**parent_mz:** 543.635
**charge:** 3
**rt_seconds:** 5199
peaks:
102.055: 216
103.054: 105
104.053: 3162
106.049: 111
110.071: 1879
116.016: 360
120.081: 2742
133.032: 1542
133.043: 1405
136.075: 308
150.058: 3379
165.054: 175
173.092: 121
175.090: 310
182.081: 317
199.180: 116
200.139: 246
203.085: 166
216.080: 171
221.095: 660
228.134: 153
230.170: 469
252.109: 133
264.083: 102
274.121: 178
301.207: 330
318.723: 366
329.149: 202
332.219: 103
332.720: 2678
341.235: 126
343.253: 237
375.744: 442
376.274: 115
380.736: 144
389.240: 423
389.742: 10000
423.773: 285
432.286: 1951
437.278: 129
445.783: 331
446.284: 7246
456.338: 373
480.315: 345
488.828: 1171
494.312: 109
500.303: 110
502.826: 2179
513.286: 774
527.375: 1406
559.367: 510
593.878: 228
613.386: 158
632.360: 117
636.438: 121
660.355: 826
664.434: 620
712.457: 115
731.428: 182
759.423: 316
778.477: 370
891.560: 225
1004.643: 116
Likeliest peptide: [TMT6plex]-ILAHNLILC[Carbamidomethyl]MAM - moderate; or [TMT6plex]-ILAHNIILC[Carbamidomethyl]MAM - very weak
Assignments (best match):
imm M: 104.053
imm H: 110.071
imm C(cam): 133.043
y1+: 150.058
internal NL-CO: 200.139
y2-H2O+: 203.085
y2+: 221.095
internal NL: 228.134
cleaved tag: 230.170
internal HN: 252.109
internal LC[Carbamidomethyl]: 274.121
b4++: 332.720
b1+: 343.253
b5-H2O++: 380.736
b5++: 389.742
b6-H2O++: 437.278
b6++: 446.284
b2+: 456.338
b7-NH3++: 494.312
b7++: 502.826
b3+: 527.375
b8++: 559.367
a4+: 636.438
b4+: 664.434
b5+: 778.477
b6+: 891.560
b7+: 1004.643

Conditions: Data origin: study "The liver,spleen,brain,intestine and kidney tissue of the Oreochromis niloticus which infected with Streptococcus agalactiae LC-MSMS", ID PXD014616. The origin of the sample is Oreochromis niloticus niloticus. The sample: fraction: 10. Proteolytic enzyme: trypsin. Mass spectrometer Q Exactive, fragmentation HCD.